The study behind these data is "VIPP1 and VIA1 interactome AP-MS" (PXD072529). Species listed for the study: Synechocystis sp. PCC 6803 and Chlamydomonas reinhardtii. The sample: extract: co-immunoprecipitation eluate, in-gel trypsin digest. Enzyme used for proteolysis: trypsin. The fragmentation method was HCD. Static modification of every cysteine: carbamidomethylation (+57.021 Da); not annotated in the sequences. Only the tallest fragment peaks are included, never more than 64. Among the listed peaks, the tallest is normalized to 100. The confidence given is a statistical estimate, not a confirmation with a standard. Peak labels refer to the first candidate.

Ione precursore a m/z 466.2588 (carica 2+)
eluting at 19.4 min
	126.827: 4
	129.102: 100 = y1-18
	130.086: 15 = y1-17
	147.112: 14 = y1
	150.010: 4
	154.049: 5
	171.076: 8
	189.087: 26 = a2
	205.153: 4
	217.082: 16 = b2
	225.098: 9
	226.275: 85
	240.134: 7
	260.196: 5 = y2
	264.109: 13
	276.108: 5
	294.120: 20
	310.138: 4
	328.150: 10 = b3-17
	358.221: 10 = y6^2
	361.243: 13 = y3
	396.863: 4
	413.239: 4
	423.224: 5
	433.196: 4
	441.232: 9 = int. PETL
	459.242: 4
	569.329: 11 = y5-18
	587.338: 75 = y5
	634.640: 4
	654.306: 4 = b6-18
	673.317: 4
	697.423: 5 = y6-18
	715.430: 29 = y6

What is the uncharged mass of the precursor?
930.503 Da, found by subtracting 1.00728 from the m/z and multiplying the difference by 2.

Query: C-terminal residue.
K, lysine.

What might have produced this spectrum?
SEKPETLK
Confidence in the match: 99%

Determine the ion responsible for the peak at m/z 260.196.
The peak at m/z 260.196 is the ion y2, which here means the last 2 residues (LK), charge 1+.

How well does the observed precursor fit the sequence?
Compared with the calculated m/z (466.2584), the error amounts to +0.9 ppm.